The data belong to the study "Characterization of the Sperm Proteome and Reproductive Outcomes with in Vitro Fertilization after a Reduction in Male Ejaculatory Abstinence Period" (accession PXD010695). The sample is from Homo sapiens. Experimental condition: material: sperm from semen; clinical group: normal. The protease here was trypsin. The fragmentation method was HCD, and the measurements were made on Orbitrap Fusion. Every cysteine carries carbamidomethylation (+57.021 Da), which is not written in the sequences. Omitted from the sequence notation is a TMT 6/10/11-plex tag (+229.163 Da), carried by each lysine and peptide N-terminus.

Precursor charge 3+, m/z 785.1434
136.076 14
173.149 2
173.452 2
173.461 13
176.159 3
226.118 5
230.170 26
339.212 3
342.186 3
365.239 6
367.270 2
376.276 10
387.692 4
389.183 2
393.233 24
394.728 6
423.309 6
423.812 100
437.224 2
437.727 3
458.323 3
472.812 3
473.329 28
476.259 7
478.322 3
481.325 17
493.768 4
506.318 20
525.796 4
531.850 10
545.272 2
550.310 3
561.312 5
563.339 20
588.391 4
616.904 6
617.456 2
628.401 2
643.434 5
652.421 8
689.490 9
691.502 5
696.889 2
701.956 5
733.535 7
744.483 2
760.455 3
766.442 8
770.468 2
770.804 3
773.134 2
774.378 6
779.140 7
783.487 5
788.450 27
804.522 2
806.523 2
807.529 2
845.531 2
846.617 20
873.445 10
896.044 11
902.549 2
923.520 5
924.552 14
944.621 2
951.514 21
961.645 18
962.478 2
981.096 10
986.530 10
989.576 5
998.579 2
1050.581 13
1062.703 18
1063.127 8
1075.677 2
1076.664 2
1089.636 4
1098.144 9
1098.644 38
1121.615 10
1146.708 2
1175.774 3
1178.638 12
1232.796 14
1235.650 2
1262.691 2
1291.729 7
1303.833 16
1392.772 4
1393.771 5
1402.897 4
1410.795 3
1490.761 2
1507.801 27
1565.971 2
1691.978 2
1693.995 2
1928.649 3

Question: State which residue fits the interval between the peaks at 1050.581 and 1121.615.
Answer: The residue mass of alanine (A) is 71.037, which matches the gap of 71.034.

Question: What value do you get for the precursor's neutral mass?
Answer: A neutral mass of 2352.408 Da follows from (m/z − 1.00728) × 3.

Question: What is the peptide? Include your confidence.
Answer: YLGPQYVAGITN[Deamidated]LKK
Chance of being right: 99%

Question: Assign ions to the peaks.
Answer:
m/z 376.28: y1
m/z 733.54: y2
m/z 367.27: y2²⁺
m/z 846.62: y3
m/z 423.81: y3²⁺
m/z 961.65: y4
m/z 481.33: y4²⁺
m/z 531.85: y5²⁺
m/z 1175.77: y6
m/z 588.39: y6²⁺
m/z 1232.80: y7
m/z 616.90: y7²⁺
m/z 1303.83: y8
m/z 652.42: y8²⁺
m/z 1402.90: y9
m/z 701.96: y9²⁺
m/z 1565.97: y10
m/z 783.49: y10²⁺
m/z 896.04: y12²⁺
m/z 924.55: y13²⁺
m/z 981.10: y14²⁺
m/z 393.23: b1
m/z 506.32: b2
m/z 563.34: b3
m/z 788.45: b5
m/z 951.51: b6
m/z 1050.58: b7
m/z 1121.62: b8
m/z 1178.64: b9
m/z 1291.73: b10
m/z 1392.77: b11
m/z 1507.80: b12
m/z 989.58: b14²⁺
m/z 944.62: y4-NH3
m/z 472.81: y4-NH3²⁺
m/z 1490.76: b12-NH3
m/z 365.24: a1
m/z 478.32: a2
m/z 760.46: a5
m/z 923.52: a6
m/z 779.14: prec-H2O³⁺
m/z 226.12: internal PQ
m/z 389.18: internal PQY
m/z 136.08: Y immonium
m/z 230.17: tag ion
m/z 1393.77: b11 13C